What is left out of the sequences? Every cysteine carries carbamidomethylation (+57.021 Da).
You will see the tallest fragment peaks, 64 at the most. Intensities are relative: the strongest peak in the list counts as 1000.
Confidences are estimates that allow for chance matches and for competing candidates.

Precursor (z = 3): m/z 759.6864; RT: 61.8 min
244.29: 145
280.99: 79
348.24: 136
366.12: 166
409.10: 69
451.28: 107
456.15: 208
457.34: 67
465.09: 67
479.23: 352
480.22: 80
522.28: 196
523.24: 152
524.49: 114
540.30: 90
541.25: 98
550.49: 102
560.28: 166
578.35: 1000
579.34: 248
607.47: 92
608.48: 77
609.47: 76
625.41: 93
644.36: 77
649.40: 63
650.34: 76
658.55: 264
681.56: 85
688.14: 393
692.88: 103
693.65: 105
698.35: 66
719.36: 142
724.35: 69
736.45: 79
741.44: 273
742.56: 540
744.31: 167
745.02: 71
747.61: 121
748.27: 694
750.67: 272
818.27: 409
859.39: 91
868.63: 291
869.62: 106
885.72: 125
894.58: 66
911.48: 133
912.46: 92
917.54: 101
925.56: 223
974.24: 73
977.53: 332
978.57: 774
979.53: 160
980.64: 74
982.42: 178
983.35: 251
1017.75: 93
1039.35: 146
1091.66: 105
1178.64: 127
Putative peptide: EALNNTFITNHYSSNDPDPK - 0.99
Modified residues: none
Formula: C98H145N27O36
Share of listed intensity explained: 22%
Bond coverage: 9 of 19
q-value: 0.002
Protein: Branched-chain amino acid transport system substrate-binding protein (HNR31_002564, A0A7V9Z872)
Location: 286-305
Order taken from the database: E1-A2, F7-I8, T9-Y12, S13-D16, P17-D18, P19-K20
Explained peaks: y14++ (818.27); y12++ (688.14); y15++ (868.63); y16++ (925.56); y4+ (456.15); y17++ (982.42); y13++ or b13-H2O++ (744.31); y18++ (1039.35); y2+ (244.29); b16++ (911.48); b18++ (1017.75); y8+ (859.39); y4+ isotope (457.34)

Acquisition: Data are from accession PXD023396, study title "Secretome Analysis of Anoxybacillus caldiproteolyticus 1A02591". Species sampled: Thermaerobacillus caldiproteolyticus. Recorded for this sample: strain: 1A02591; material: culture supernatant (secretome); medium: casein medium (0.3% casein, 0.2% yeast extract, artificial seawater, pH 7.5); time: 12 h growth at 55°C; extract: TCA/acetone precipitated proteins, trypsin digest; genome: JAEILW000000000. Digestion was done with trypsin. Measured on LTQ Orbitrap Elite (CID). The fragment scans are low resolution (about ±0.5 m/z).